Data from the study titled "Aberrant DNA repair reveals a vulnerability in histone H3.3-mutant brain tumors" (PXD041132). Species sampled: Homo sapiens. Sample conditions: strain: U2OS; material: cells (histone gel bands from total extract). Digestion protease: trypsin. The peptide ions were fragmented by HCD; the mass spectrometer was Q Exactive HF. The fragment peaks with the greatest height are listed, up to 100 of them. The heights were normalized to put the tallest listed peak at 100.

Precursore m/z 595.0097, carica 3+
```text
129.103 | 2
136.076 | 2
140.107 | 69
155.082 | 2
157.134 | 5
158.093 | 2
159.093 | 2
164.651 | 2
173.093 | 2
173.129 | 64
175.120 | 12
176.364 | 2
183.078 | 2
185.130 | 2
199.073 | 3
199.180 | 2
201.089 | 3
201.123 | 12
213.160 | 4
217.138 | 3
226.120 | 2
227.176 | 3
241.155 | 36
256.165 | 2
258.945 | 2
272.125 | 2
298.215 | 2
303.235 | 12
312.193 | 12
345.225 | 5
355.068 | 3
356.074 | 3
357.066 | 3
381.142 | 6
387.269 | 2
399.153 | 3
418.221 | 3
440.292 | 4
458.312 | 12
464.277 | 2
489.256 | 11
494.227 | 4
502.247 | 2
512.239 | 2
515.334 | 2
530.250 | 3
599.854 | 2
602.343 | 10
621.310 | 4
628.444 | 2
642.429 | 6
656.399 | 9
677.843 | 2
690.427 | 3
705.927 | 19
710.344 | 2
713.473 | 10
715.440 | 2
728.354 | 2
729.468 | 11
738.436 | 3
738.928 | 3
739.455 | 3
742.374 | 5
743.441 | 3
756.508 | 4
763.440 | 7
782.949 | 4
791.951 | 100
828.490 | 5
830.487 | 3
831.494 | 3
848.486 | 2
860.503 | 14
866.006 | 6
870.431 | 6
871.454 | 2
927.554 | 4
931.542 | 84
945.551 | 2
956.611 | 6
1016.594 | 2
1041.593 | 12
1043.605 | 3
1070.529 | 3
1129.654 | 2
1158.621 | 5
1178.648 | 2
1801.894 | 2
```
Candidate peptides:
#1 SLGDVLRDVDAK[+56.0262]ALVR - 90%
Monoisotopic mass: 1781.9999 Da
Bond coverage: 13 of 15
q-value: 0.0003
Protein: Translation initiation factor eIF2B subunit epsilon (EIF2B5, Q13144)
Residues: 130-145
Protein's organism: Homo sapiens
Precursor neutral mass: 1782.007 Da
Stretches of unproven order: R7-D8, L14-V15
Assignments:
158.093,y1-NH3
173.129,a2
175.120,y1
201.123,b2
272.125,internal GDV
387.269,y3
458.312,y4
464.277,y8^2+
599.854,y10^2+
642.429,y5
656.399,y11^2+
705.927,y12^2+
713.473,y6
763.440,y13^2+
782.949,y14-H2O^2+
791.951,y14^2+
828.490,y7
848.486,y15^2+
927.554,y8
1070.529,b10